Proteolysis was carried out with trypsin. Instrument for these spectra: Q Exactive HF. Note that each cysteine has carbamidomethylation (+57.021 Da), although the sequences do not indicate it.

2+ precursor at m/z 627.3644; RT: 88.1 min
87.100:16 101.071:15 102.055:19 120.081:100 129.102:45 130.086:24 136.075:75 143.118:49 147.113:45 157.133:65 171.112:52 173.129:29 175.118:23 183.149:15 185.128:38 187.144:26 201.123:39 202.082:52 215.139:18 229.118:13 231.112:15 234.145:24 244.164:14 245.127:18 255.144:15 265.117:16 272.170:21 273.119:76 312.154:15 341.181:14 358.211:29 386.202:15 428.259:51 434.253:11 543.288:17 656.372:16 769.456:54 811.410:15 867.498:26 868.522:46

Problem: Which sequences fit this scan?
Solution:
1. SNALVLIDGVPR (0.99)

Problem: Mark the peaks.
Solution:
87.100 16 n/a
101.071 15 n/a
102.055 19 n/a
120.081 100 n/a
129.102 45 n/a
130.086 24 n/a
136.075 75 n/a
143.118 49 n/a
147.113 45 n/a
157.133 65 n/a
171.112 52 n/a
173.129 29 n/a
175.118 23 y1
183.149 15 n/a
185.128 38 n/a
187.144 26 n/a
201.123 39 n/a
202.082 52 b2
215.139 18 n/a
229.118 13 n/a
231.112 15 n/a
234.145 24 n/a
244.164 14 n/a
245.127 18 a3
255.144 15 y2-NH3
265.117 16 n/a
272.170 21 y2
273.119 76 b3
312.154 15 n/a
341.181 14 n/a
358.211 29 a4
386.202 15 b4
428.259 51 y4
434.253 11 n/a
543.288 17 y5
656.372 16 y6
769.456 54 y7
811.410 15 n/a
867.498 26 n/a
868.522 46 y8